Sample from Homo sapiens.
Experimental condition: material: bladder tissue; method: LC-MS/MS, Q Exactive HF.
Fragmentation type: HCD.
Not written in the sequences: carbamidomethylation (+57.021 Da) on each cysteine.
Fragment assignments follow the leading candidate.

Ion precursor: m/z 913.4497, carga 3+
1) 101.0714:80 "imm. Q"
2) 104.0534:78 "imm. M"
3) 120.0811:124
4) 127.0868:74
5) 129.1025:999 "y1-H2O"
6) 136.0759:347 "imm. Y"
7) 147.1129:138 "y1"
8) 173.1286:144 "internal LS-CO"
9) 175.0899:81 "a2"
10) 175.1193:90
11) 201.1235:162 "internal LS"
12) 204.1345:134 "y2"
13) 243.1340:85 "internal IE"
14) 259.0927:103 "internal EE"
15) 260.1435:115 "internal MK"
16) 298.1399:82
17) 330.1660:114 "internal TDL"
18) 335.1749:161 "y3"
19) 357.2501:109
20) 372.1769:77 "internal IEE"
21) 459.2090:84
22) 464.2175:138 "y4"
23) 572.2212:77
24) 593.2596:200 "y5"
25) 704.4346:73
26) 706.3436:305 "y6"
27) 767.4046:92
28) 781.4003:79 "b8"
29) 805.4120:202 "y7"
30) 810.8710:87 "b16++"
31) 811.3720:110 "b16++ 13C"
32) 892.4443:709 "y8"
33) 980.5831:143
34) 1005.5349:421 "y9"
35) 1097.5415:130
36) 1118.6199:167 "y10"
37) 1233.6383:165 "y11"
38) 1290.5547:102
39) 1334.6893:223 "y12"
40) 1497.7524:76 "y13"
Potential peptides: {"AMKPPGAQGSQSTYTDLLSVIEEMGK": "confident"}
Modified residues: none
Explained intensity: 83%
Source protein: Cyclin-dependent kinase 2-associated protein 2 (CDK2AP2, O75956)
Precursor neutral mass: 2737.327 Da
Stretches of unproven order: A1-Q8, G9-T13